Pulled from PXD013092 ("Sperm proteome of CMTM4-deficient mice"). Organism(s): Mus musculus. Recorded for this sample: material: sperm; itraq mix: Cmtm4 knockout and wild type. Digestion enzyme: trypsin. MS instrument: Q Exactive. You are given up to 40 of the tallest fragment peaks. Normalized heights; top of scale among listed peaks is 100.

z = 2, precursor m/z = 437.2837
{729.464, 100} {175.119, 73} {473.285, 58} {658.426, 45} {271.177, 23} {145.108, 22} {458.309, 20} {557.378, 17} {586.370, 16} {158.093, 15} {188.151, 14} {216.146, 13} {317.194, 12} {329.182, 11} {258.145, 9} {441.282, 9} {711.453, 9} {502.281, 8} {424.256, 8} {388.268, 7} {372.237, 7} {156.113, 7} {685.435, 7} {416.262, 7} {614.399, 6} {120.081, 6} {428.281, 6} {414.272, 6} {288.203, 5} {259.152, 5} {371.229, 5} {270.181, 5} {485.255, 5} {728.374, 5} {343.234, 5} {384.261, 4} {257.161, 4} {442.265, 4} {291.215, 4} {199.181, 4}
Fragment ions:
175.119: y(1)+
288.203: y(2)+
458.309: y(4)+
557.378: y(5)+
658.426: y(6)+
216.146: b(1)+
317.194: b(2)+
416.262: b(3)+
473.285: b(4)+
586.370: b(5)+
158.093: y(1)-NH3+
271.177: y(2)-NH3+
384.261: y(3)-NH3+
441.282: y(4)-NH3+
188.151: a(1)+
388.268: a(3)+
428.281: precursor-H2O++
258.145: internal TVG
270.181: internal VGL
371.229: internal TVGL
145.108: cleaved tag
ID: (itraq4)-ATVGLIR - 99%
Modifications: an iTRAQ 4-plex tag on the N-terminus; Calculated monoisotopic mass: 872.5565 Da; Precursor mass error: -4.2 ppm; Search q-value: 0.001; Precursor neutral mass: 872.553 Da; Order taken from the database: none